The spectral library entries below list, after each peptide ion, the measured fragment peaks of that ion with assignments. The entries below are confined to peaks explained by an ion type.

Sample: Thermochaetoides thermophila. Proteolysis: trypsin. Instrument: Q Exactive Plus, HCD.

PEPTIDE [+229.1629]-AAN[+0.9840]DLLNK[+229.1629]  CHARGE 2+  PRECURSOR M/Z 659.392
230.170 100 whole tag
273.212 14 a1
301.207 25 b1
372.243 17 b2
376.275 74 y1
487.271 54 b3
490.318 37 y2
602.297 91 b4
603.402 28 y3
650.389 23 precursor-H2O^2
650.883 26 precursor-NH3^2
715.381 29 b5
716.487 58 y4
828.466 31 b6
831.513 49 y5
942.507 20 b7
946.539 20 y6
1017.578 29 y7
Estimated confidence: near certain

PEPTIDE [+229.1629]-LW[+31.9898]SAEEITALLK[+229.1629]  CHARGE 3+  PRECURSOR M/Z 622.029
102.055 12 immonium E
230.170 14 whole tag
259.092 7 EE internal
343.253 7 b1
376.274 88 y1
489.358 100 y2
561.321 29 b2
602.442 48 y3
648.353 8 b3
673.479 33 y4
701.379 7 b4-H2O
719.389 23 b4
774.529 30 y5
848.432 50 b5
949.482 8 a6
959.467 5 b6-H2O
977.475 98 b6
1090.563 10 b7
1173.597 8 b8-H2O
1262.645 6 b9
Estimated confidence: very likely

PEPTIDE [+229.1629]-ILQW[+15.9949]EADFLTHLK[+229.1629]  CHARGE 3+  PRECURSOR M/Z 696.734
110.071 33 immonium H
120.081 49 immonium F
230.170 23 whole tag
239.113 10 TH internal
313.712 45 y3^2
315.258 6 a1
332.123 9 W[+15.9949]E internal
343.253 18 b1
364.236 24 y4^2
376.275 77 y1
456.337 21 b2
489.359 100 y2
494.313 14 y6^2
518.187 7 W[+15.9949]EAD internal
584.396 67 b3
626.418 68 y3
690.730 11 precursor-H2O^3
691.065 15 precursor-NH3^3
727.465 77 y4
786.472 29 b4
840.549 20 y5
915.513 25 b5
986.548 13 b6
1101.576 92 b7
1220.654 5 a8
1248.644 32 b8
1361.728 10 b9
1444.765 8 b10-H2O
1462.781 6 b10
1463.782 7 b10 iso1
Estimated confidence: very likely

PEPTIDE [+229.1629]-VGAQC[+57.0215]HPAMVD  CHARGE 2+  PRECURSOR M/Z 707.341
110.071 33 immonium H
169.097 28 PA internal
230.170 23 whole tag
231.115 6 MV internal
235.118 5 HP internal
300.137 32 PAM internal
329.238 7 b1
399.205 13 PAMV internal
441.725 62 b6^2
457.294 7 b3
490.251 19 b7^2
525.770 100 b8^2
532.242 21 y5
585.355 26 b4
591.290 42 b9^2
640.824 10 b10^2
717.390 20 a5
745.385 67 b5
854.448 40 a6
882.443 68 b6
Estimated confidence: near certain

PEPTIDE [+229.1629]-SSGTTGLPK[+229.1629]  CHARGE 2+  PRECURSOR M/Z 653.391
230.169 70 whole tag
317.201 18 b1
376.275 20 y1
473.327 100 y2
562.303 9 b4
643.432 15 y4
644.386 31 precursor-H2O^2
663.348 11 b5
720.375 36 b6
744.482 11 y5
805.461 26 a7
833.455 75 b7
902.550 11 y7
989.580 14 y8
Estimated confidence: near certain